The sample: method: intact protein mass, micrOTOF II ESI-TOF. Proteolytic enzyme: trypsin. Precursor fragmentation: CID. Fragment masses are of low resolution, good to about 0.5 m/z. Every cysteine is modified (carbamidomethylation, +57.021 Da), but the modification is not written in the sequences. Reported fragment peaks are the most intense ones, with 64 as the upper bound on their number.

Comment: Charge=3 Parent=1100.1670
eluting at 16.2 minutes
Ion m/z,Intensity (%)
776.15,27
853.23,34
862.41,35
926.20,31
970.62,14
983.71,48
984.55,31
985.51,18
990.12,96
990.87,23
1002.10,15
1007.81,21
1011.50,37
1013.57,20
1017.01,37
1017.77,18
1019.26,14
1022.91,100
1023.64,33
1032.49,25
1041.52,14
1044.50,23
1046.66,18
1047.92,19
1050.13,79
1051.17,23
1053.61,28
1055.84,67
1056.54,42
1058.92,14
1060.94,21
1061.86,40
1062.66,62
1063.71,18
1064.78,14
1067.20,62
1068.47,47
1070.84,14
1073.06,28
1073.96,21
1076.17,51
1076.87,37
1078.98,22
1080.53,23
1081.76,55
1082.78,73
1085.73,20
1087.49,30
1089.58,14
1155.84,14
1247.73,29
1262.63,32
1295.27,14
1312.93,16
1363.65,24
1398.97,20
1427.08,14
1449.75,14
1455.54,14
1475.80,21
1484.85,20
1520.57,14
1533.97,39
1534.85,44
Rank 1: LM[Oxidation]EIAQQQHAQQQTAGADASANNAKDDDVVD (80%); alternatively anything else (20%)
Assigned peaks: 1262.63 is y12, 1067.20 is y21++, 1398.97 is y27++, 1455.54 is y28++, 970.62 is y28+++, 776.15 is b13++, 862.41 is b15++, 926.20 is b17++, 983.71 is b18++, 1019.26 is b19++, 1247.73 is b24++, 1427.08 is b27++, 1533.97 is b29++, 1022.91 is b29+++, 1087.49 is y10-NH3, 1053.61 is b20-H2O++, 990.12 is b28+++ or y9, 1062.66 is b20++ or y30+++